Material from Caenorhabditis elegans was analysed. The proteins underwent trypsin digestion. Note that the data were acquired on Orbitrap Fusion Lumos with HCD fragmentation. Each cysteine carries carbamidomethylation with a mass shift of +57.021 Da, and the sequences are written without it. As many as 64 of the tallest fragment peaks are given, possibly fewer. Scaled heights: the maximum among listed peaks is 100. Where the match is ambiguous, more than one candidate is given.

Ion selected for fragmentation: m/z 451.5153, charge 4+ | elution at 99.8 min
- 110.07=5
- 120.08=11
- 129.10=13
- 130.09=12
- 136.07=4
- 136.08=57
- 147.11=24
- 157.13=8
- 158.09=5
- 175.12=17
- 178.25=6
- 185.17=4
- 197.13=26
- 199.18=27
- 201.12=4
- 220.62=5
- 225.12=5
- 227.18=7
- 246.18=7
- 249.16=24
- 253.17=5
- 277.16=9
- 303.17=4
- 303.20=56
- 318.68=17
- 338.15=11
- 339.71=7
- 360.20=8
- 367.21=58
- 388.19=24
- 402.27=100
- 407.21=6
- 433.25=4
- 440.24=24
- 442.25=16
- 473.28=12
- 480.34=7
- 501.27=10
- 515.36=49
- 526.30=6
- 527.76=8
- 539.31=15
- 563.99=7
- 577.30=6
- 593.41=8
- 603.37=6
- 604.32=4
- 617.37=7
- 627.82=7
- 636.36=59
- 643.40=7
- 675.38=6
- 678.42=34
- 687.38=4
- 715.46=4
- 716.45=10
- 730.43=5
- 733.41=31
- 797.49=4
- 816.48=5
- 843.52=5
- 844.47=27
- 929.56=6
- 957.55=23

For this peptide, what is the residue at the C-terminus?
Arginine, i.e. R.

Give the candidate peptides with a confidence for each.
ILIRPLYSNPPVHGAR (99%)

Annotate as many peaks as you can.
[(175.12, "y1"), (440.24, "y4"), (220.62, "y4^2"), (539.31, "y5"), (636.36, "y6"), (318.68, "y6^2"), (733.41, "y7"), (367.21, "y7^2"), (526.30, "y14^3"), (563.99, "y15^3"), (227.18, "b2"), (593.41, "b5"), (158.09, "y1-NH3"), (199.18, "a2"), (480.34, "int. LIRP"), (110.07, "Imm-H"), (136.08, "Imm-Y")]

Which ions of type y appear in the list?
y1, y4, y5, y6, y7, y14 and y15.

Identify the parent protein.
Aspartate aminotransferase (got-2.2, Q17994), residues 294 to 309.

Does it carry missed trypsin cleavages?
Missed sites: 0.

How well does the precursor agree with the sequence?
A theoretical m/z of 451.5152 puts the error at +0.3 ppm.